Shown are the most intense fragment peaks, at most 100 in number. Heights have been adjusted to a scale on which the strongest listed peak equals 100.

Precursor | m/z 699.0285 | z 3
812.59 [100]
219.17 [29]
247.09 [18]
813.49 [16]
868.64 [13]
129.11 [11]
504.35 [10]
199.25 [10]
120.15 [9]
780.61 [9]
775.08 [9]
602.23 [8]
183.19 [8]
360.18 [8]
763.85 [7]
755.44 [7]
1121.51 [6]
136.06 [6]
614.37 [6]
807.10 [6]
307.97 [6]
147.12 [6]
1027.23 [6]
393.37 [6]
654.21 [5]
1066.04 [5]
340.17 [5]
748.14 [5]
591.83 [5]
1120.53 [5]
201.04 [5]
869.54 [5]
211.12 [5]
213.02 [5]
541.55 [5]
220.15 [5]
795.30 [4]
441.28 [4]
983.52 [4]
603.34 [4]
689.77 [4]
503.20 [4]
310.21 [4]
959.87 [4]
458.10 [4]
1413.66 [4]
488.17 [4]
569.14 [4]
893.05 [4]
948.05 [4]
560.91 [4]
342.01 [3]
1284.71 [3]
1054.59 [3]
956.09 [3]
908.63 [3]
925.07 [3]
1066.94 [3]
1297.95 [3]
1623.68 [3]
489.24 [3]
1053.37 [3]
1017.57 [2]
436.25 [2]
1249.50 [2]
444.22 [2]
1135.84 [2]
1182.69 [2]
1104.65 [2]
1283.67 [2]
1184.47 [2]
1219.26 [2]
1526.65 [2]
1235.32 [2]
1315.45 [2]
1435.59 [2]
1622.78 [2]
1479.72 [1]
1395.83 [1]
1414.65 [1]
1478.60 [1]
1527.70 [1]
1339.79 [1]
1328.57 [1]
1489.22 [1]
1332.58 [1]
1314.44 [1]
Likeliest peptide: FVILPIEYHDIWQMYK
Estimated confidence: 0.99
Precursor mass error: -0.6 ppm
Intensity explained: 50%
Backbone bonds with an ion: 11 of 15
Ions assigned: 120.15 is immonium F, 129.11 is y(1)-H2O+, 136.06 is immonium Y, 147.12 is y(1)+, 219.17 is a(2)+, 247.09 is b(2)+, 310.21 is y(2)+, 360.18 is b(3)+, 441.28 is y(3)+, 560.91 is y(8)++, 614.37 is b(10)++, 755.44 is y(5)+, 812.59 is b(7)+, 813.49 is b(7)+ 13C, 868.64 is y(13)++ or y(6)+, 925.07 is y(14)++, 983.52 is y(7)+, 1120.53 is y(8)+, 1283.67 is y(9)+, 1622.78 is y(12)+

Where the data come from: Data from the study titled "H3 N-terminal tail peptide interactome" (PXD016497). In terms of species, the sample is from Xenopus laevis. Conditions of this sample: material: egg extract; extract: biotinylated H3.3 N-terminal tail peptide pull-down, streptavidin beads. Proteins were subjected to digestion with trypsin. Instrument and fragmentation method: Orbitrap Fusion, HCD. Fragment m/z values are accurate only to about 0.5.